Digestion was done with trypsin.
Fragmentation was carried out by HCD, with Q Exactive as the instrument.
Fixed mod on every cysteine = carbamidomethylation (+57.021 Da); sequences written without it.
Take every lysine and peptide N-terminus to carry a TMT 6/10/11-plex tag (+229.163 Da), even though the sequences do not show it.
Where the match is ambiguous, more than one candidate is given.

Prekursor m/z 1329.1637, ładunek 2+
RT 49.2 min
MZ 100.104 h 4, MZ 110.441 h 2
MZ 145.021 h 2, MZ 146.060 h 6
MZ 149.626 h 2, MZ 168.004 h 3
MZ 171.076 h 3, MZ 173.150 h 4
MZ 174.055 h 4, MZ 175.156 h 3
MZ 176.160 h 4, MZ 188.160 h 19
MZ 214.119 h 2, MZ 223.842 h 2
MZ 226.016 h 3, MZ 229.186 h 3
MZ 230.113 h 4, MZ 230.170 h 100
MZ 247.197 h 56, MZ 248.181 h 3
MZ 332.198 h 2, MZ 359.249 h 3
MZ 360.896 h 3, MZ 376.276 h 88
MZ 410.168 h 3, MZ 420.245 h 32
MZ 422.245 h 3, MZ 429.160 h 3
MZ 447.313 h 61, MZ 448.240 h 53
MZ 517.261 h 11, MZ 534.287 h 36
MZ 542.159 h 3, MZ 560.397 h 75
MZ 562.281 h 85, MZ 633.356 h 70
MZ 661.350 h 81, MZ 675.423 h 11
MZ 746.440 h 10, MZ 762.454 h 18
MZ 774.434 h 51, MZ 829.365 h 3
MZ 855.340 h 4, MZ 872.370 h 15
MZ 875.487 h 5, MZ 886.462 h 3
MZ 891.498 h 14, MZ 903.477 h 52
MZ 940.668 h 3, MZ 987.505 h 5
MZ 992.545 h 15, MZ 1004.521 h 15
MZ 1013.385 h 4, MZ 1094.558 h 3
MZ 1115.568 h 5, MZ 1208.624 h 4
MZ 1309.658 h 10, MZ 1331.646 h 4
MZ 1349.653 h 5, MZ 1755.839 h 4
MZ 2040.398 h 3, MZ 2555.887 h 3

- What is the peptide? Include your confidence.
  W[Dioxidation]NVLETQSETSETESDIAK, probability 0.90

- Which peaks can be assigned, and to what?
  m/z 230.170: tag ion
m/z 376.276: y1
m/z 562.281: b2
m/z 661.350: b3
m/z 560.397: y3
m/z 633.356: a3
m/z 447.313: y2
m/z 448.240: b1
m/z 903.477: b5
m/z 774.434: b4
m/z 534.287: a2
m/z 420.245: a1
m/z 762.454: y5
m/z 992.545: y7
m/z 1004.521: b6
m/z 891.498: y6
m/z 675.423: y4
m/z 1309.658: y10
m/z 746.440: a4
m/z 875.487: a5
m/z 987.505: b6-NH3
m/z 230.113: internal TQ
m/z 1208.624: y9
m/z 359.249: y1-NH3
m/z 214.119: internal NV

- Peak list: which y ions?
  y1, y2, y3, y4, y5, y6, y7, y9 and y10.

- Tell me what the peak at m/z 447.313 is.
  Ion: y2. m/z: 447.313. Corresponds to the last 2 residues (AK), charge 1+.

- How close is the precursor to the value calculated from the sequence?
  Expected m/z 1329.1633; deviation +0.3 ppm.

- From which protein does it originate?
  Protein phosphatase 1 regulatory subunit 3A (Ppp1r3a, Q99MR9), residues 632 to 650.